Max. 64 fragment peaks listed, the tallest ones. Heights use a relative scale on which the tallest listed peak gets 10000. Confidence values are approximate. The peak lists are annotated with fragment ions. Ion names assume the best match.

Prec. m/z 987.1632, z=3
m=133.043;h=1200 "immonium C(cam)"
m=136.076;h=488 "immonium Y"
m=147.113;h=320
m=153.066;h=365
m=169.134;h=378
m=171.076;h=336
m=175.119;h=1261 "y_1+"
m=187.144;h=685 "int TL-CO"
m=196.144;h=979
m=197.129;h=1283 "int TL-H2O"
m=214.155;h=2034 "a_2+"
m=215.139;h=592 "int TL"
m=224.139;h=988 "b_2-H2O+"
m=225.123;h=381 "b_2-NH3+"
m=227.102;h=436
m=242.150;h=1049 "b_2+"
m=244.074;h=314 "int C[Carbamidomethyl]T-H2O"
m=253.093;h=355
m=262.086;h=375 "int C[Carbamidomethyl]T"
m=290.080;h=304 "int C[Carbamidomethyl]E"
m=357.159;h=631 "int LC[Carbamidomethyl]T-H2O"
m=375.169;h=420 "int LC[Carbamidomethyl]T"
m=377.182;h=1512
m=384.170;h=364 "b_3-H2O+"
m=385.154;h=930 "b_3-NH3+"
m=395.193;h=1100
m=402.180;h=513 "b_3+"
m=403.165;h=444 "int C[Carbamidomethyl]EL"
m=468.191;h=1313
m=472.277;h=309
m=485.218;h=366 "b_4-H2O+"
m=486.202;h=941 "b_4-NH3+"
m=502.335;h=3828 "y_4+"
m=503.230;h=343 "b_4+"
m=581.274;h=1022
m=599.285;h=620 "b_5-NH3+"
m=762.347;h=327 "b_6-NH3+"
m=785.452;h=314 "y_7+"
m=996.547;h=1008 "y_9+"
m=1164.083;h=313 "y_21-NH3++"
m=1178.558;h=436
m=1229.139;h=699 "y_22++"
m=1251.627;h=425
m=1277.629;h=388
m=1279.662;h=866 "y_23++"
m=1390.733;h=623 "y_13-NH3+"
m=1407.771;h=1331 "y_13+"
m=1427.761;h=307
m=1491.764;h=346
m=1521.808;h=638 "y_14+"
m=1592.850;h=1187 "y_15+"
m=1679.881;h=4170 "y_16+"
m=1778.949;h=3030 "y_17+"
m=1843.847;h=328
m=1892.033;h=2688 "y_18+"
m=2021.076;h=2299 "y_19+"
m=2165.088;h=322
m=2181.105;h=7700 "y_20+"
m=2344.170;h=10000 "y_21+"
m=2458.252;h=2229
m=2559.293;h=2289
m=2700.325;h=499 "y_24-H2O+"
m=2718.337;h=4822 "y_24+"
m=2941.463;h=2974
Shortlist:
  QLC[Carbamidomethyl]TLYC[Carbamidomethyl]ELVSANPASRPNPADIITR [firm, 99%]
Modified residues: carbamidomethylation on C3 and carbamidomethylation on C7
Elemental formula: C126H207N37O41S2
Monoisotopic mass: 2958.4692 Da
Error: -0.5 ppm
Share of listed intensity explained: 77%
Backbone bonds with an ion: 16 of 25
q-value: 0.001
From protein: N-terminal kinase-like protein (LOC118275286, A0A2H1W7J0)
Protein positions: 238-263
Organism: Spodoptera frugiperda
Order not fixed by the main ion series: Q1-L2, P14-R17, P18-N19, P20-D22, I23-T25

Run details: Organisms in this study: Spodoptera frugiperda and Trichoplusia ni. The sample: strain: Sf21; material: cells; extract: tryptic peptides, high pH reversed-phase prefractionated; method: MaxQuant Andromeda peak list, HCD FTMS. Cleaved with trypsin. Fragments with a clear isotope pattern were recalculated as singly charged ions.